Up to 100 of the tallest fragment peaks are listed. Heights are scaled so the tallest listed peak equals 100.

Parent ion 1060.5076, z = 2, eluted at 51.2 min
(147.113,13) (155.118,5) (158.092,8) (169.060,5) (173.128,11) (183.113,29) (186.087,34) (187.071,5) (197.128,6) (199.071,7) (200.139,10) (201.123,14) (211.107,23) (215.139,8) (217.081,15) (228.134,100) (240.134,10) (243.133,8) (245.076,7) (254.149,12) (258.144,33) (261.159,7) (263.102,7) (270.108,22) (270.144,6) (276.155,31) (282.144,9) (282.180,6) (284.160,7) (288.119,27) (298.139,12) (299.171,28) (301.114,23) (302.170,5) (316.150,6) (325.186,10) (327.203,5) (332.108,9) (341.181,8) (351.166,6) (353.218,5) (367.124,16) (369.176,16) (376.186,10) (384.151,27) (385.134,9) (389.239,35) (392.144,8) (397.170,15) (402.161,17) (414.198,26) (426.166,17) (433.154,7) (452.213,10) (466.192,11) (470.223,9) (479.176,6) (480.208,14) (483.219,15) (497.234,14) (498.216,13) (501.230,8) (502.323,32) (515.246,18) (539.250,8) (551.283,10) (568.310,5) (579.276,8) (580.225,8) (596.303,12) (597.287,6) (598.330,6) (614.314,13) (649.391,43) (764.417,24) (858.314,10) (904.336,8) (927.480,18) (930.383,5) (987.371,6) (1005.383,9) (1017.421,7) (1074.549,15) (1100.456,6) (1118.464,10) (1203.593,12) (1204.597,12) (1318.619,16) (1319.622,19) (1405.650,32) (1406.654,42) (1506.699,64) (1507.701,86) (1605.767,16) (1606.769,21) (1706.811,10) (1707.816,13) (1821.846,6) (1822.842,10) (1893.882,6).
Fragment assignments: -
Interpretation: unidentified

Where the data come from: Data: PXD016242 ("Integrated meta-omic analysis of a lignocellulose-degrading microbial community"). Sample details: organism: SEM1b microbial consortium (Ruminiclostridium thermocellum, Coprothermobacter proteolyticus, Methanothermobacter thermautotrophicus and others); material: cells from culture; medium: spruce cellulose medium; time: 13 h. Peptides were produced with trypsin as the protease. Fragmentation: HCD; instrument: Q Exactive.